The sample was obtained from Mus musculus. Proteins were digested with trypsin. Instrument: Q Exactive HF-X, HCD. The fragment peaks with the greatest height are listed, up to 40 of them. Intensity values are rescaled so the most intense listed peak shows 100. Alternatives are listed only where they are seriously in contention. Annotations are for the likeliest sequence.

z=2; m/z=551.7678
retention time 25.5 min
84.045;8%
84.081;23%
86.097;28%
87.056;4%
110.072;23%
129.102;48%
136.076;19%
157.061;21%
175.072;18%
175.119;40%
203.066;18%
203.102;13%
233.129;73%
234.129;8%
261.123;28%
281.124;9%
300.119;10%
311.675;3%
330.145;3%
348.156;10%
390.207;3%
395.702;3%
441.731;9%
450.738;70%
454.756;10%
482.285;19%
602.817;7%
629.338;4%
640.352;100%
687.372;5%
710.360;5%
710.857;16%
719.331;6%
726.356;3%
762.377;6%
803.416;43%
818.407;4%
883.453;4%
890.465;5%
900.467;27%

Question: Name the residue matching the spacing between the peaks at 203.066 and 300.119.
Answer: A gap of 97.053 fits proline (P), residue mass 97.053.

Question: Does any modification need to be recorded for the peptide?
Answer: No, nothing to report.

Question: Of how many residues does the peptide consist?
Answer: Length: 10 residues.

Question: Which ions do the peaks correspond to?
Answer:
86.097  immonium L/I
110.072  immonium H
136.076  immonium Y
175.072  a2
175.119  y1
203.066  b2
233.129  internal-PY-CO
261.123  internal-PY
300.119  b3
311.675  y6-H2O²⁺
330.145  internal-PYS-H2O
348.156  internal-PYS
441.731  y8-H2O²⁺
450.738  y8²⁺
482.285  y4
640.352  y6
803.416  y7
900.467  y8

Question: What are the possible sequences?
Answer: {"SDPYSAGHLR": "high, 99%"}

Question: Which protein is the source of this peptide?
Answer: Bromodomain-containing protein 4 (Brd4, Q9ESU6), residues 1054 to 1063.

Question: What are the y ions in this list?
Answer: y1, y4, y6, y7 and y8.

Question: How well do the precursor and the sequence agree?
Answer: The calculated m/z comes out at 551.7674, for an error of +0.7 ppm.